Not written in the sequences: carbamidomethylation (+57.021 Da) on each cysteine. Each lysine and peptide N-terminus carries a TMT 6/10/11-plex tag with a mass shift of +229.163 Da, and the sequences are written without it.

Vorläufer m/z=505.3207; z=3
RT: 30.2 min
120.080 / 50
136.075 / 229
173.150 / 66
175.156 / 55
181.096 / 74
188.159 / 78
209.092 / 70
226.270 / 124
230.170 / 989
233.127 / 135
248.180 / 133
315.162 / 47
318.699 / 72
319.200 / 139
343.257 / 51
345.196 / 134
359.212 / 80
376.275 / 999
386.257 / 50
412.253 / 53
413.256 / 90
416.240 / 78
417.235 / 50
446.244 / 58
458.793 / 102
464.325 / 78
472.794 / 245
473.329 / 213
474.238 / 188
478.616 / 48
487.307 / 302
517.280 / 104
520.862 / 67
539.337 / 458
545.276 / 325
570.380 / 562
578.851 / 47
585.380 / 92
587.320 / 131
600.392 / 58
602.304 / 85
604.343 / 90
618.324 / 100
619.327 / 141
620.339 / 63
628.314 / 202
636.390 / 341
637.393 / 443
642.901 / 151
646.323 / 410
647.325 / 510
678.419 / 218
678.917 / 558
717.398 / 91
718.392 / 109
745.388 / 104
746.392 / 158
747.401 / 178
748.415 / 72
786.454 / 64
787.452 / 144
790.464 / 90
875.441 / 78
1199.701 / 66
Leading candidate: DELKPPK
Estimated confidence: secure
Close rivals: none
Modifications: only the fixed ones; Precursor error: -5.4 ppm; Bond coverage: 6 of 6; From protein: Nuclear transcription factor Y subunit gamma (NFYC, Q13952); Taxon: Homo sapiens; Order not shown by the fragments: none
Peak labels: {"intact tag": 230.17, "b1": 345.20, "y1": 376.28, "a2": 446.24, "y4++": 464.33, "b4++": 472.79, "y2": 473.33, "b2": 474.24, "y5++": 520.86, "y3": 570.38, "y6++": 585.38, "b3": 587.32, "internal ELK": 600.39}

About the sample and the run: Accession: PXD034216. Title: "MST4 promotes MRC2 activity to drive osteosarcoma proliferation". Sample from Homo sapiens. Cleaved with trypsin. MS instrument: Orbitrap Fusion | fragmentation: HCD.